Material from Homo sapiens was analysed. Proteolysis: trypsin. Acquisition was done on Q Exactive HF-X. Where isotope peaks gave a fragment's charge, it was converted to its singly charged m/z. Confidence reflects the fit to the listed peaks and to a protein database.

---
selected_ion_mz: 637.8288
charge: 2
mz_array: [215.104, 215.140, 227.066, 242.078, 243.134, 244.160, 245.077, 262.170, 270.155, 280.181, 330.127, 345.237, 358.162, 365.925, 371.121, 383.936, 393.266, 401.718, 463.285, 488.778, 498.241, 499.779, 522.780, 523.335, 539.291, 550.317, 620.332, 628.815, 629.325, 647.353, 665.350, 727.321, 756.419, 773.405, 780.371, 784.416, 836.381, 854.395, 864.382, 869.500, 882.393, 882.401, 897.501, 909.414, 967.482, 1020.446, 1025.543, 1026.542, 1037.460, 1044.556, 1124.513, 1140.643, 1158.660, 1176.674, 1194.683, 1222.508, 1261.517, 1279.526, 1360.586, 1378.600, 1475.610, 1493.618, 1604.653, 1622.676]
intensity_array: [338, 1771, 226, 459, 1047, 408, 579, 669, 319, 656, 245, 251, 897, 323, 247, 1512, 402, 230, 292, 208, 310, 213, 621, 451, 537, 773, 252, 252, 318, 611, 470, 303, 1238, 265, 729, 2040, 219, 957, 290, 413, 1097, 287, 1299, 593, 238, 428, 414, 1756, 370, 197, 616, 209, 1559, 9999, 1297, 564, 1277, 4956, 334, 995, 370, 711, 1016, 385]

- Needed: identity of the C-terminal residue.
  Lysine [K].

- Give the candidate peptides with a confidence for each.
  #1 R(+6.02)S(+79.97)LTNSHLEK(+4.03) | 90%
#2 R(+6.02)SLT(+79.97)NSHLEK(+4.03) | 10%
Localization is not certain.

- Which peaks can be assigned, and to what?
  - 262.170: y(2)-H2O+
- 280.181: y(2)+
- 330.127: b(2)+
- 345.237: b(3)-H3PO4+
- 393.266: y(3)+
- 498.241: b(8)++
- 647.353: b(6)-H3PO4+
- 727.321: b(6)-H2O+
- 784.416: b(7)-H3PO4+
- 854.395: a(7)+
- 864.382: b(7)-H2O+
- 882.393: b(7)+
- 897.501: b(8)-H3PO4+
- 1026.542: b(9)-H3PO4+
- 1124.513: b(9)+

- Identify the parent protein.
  Sodium-coupled neutral amino acid symporter 1 (SLC38A1, Q9H2H9), residues 51 to 60.

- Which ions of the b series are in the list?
  b2, b7, b8 and b9.